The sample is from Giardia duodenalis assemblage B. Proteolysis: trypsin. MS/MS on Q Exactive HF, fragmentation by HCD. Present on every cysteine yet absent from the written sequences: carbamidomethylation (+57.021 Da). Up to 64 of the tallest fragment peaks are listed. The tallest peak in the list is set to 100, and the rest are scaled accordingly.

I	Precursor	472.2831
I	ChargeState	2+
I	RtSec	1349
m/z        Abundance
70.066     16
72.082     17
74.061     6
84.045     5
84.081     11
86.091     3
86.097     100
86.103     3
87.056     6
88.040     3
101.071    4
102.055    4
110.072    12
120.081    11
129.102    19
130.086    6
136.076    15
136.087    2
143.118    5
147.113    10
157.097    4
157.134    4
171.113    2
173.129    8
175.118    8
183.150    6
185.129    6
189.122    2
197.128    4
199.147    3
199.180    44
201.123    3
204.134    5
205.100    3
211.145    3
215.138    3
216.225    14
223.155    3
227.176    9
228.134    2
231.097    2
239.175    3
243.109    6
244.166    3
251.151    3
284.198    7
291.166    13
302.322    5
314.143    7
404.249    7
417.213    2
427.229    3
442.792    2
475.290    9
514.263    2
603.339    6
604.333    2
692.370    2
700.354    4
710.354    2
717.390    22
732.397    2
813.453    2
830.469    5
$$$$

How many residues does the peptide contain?
9 amino acid residues.

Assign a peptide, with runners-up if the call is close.
1. LLNQALSGK [high, 99%]

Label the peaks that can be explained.
immonium Q-NH3 at 84.045 | immonium K-NH3 at 84.081 | immonium L/I at 86.097 | immonium N at 87.056 | immonium Q at 101.071 | y1-H2O at 129.102 | y1-NH3 at 130.086 | y1 at 147.113 | int. AL-CO at 157.134 | int. LS-CO at 173.129 | int. AL at 185.129 | a2 at 199.180 | int. LS at 201.123 | y2 at 204.134 | b2 at 227.176 | int. LN at 228.134 | int. NQ at 243.109 | y3 at 291.166 | int. NQA at 314.143 | y4 at 404.249 | int. LNQA at 427.229 | y5 at 475.290 | y6 at 603.339 | y7-NH3 at 700.354 | y7 at 717.390 | y8-NH3 at 813.453 | y8 at 830.469

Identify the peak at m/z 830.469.
You are looking at y8 at m/z 830.469, which corresponds to the last 8 residues (LNQALSGK), charge 1+.

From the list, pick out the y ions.
y1, y2, y3, y4, y5, y6, y7 and y8.

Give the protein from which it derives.
Alpha-9 giardin (QR46_3691, A0A132NQL1), residues 83 to 91.